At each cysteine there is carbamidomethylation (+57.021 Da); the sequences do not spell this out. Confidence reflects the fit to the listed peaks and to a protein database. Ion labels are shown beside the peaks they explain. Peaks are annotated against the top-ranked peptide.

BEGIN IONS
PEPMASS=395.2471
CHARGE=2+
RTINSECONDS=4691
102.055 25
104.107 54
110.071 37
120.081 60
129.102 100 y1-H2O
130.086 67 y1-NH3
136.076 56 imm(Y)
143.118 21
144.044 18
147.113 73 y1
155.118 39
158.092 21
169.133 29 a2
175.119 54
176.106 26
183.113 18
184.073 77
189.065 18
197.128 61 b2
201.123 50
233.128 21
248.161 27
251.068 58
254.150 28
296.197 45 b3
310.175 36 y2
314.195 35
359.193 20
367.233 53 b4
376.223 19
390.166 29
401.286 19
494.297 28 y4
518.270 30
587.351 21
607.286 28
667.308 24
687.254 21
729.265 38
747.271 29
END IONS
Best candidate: (+26.02)-LGVALYK (probable)
Calculated mass: 788.4796 Da | Precursor mass error: +0.0 ppm | Explained intensity: 36% | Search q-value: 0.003 | Order not fixed by the main ion series: L1-G2

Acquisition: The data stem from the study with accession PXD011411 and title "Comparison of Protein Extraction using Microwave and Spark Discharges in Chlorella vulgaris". Source species: Chlorella vulgaris. Recorded for this sample: material: whole cells; treatment: spark discharge; extract: pellet; time: directly processed. The protease here was trypsin. The instrument was Q Exactive, and the fragmentation method was HCD.